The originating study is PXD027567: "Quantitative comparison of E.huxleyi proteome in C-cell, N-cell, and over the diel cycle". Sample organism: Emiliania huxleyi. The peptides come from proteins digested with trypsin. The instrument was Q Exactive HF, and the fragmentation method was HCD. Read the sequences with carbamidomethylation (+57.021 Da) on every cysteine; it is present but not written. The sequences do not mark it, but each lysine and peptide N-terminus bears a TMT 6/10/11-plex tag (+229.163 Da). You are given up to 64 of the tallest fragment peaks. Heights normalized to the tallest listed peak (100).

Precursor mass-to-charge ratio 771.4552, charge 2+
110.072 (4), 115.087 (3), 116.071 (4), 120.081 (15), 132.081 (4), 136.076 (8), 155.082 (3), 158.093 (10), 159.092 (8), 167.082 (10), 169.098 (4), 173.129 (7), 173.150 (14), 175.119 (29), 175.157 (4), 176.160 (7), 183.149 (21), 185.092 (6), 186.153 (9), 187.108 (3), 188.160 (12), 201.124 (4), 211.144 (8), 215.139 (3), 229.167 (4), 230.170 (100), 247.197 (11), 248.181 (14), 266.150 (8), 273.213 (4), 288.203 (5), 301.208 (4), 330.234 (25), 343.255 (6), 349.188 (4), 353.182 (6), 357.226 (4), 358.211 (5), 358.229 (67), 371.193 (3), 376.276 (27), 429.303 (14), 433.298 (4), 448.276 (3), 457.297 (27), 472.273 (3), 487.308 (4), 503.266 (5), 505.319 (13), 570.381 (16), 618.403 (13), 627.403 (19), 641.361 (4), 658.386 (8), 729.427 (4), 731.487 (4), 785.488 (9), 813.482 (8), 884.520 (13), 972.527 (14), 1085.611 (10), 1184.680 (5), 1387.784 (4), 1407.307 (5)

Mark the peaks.
175.119 [y1], 288.203 [y2], 658.386 [y6], 729.427 [y7], 972.527 [y9], 1085.611 [y10], 1184.680 [y11], 358.229 [b1], 457.297 [b2], 570.381 [b3], 627.403 [b4], 813.482 [b5], 884.520 [b6], 158.093 [y1-17], 357.226 [y3-18], 358.211 [y3-17], 641.361 [y6-17], 330.234 [a1], 429.303 [a2], 785.488 [a5], 167.082 [internal PS-18], 169.098 [internal AP], 173.129 [internal SL-28], 185.092 [internal PS], 187.108 [internal SV], 201.124 [internal SL], 371.193 [internal PSVS], 159.092 [imm. W], 230.170 [cleaved tag]

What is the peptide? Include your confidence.
  QVLGWAPSVSLR (0.99)

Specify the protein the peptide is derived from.
dTDP-glucose 4,6-dehydratase (EHUX00137_LOCUS19325, R1FQ76), residues 308 to 319 (not unique: other genes encoding it, 1).